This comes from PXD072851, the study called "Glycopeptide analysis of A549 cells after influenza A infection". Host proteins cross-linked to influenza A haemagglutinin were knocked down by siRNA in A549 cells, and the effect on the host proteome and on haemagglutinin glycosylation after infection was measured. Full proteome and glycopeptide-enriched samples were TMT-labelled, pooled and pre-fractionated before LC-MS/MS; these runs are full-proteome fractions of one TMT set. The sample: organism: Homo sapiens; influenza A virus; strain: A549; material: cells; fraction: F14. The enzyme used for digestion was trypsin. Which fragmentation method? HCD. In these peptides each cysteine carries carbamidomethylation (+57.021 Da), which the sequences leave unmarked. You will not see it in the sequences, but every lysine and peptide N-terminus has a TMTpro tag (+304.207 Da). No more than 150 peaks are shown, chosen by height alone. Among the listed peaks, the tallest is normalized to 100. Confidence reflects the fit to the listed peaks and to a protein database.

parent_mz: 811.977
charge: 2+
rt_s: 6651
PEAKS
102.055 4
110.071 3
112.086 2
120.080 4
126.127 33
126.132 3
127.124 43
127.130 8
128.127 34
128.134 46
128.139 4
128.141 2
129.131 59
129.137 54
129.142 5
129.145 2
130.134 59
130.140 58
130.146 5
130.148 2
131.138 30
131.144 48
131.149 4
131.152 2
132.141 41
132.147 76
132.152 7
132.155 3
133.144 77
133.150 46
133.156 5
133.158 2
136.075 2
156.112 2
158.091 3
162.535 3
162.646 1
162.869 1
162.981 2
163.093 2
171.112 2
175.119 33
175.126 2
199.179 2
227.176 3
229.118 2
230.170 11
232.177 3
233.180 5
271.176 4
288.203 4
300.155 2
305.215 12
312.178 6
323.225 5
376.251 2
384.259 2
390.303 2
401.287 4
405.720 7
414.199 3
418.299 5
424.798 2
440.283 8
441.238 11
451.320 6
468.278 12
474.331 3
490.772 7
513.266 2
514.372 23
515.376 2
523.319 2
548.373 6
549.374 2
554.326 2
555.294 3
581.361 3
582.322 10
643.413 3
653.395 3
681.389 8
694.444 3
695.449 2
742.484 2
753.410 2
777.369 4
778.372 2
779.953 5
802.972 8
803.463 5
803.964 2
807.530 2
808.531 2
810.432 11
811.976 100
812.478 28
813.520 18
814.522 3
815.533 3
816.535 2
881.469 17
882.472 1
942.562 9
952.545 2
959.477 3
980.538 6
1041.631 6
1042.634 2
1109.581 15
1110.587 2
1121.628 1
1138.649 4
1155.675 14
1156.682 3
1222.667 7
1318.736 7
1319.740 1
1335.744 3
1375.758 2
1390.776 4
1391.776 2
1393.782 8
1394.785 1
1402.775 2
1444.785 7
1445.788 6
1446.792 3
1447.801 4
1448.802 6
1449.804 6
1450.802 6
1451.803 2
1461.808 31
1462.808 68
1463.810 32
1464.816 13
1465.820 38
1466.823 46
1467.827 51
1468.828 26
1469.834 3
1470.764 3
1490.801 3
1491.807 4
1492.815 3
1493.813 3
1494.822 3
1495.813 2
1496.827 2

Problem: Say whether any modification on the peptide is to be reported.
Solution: No reportable modification.

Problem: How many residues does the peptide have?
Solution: The peptide has 11 residues.

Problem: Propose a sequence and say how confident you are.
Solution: YNVEAVELLIR 0.99

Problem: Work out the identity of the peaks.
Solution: 102.055 -> Imm-E; 112.086 -> Imm-R-17; 126.127 -> reporter; 126.132 -> reporter; 127.124 -> reporter; 127.130 -> reporter; 128.127 -> reporter; 128.134 -> reporter; 128.139 -> reporter; 128.141 -> reporter; 129.131 -> reporter; 129.137 -> reporter; 129.142 -> reporter; 129.145 -> reporter; 130.134 -> reporter; 130.140 -> reporter; 130.146 -> reporter; 130.148 -> reporter; 131.138 -> reporter; 131.144 -> reporter; 131.149 -> reporter; 131.152 -> reporter; 132.141 -> reporter; 132.147 -> reporter; 132.152 -> reporter; 133.144 -> reporter; 133.150 -> reporter; 133.156 -> reporter; 136.075 -> Imm-Y; 158.091 -> y1-17; 175.119 -> y1; 271.176 -> y2-17; 288.203 -> y2; 300.155 -> int(VEA); 305.215 -> whole tag; 384.259 -> y3-17; 401.287 -> y3; 414.199 -> int(NVEA); 440.283 -> a1; 468.278 -> b1; 514.372 -> y4; 515.376 -> y4 13C; 554.326 -> a2; 582.322 -> b2; 643.413 -> y5; 653.395 -> a3; 681.389 -> b3; 742.484 -> y6; 802.972 -> prec-18^2; 803.463 -> prec-17^2; 803.964 -> prec-17^2 13C; 811.976 -> prec^2; 812.478 -> prec^2 13C; 881.469 -> b5; 882.472 -> b5 13C; 942.562 -> y8; 952.545 -> a6; 980.538 -> b6; 1041.631 -> y9; 1042.634 -> y9 13C; 1109.581 -> b7; 1110.587 -> b7 13C; 1138.649 -> y10-17; 1155.675 -> y10; 1156.682 -> y10 13C; 1222.667 -> b8; 1335.744 -> b9